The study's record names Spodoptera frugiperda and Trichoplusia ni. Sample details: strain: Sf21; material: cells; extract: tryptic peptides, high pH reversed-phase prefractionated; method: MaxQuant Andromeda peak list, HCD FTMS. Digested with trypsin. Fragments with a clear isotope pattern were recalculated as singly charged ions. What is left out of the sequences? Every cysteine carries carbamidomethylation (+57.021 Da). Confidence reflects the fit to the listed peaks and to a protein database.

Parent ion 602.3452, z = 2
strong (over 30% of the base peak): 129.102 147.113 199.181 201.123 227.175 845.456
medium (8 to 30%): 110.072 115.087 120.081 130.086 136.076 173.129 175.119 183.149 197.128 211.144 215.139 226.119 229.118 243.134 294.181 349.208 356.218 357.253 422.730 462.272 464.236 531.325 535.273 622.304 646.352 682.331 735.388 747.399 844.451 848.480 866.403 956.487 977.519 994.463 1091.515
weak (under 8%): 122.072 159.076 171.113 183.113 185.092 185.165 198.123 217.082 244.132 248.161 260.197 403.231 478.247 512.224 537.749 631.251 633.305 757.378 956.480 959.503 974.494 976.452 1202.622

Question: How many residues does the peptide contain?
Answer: 11 residues.

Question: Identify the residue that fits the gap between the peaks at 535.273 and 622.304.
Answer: Measured gap 87.031 versus residue mass 87.032: a match to serine (S).

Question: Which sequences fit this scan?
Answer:
  IIEIISADTTK - secure, 99%

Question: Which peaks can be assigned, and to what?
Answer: y_1 at 147.113; y_2 at 248.161; y_3 at 349.208; y_4 at 464.236; y_5 at 535.273; y_6 at 622.304; y_7 at 735.388; y_8 at 848.480; y_9 at 977.519; b_2 at 227.175; b_3 at 356.218; y_1-H2O at 129.102; y_1-NH3 at 130.086; y_9-H2O at 959.503; a_2 at 199.181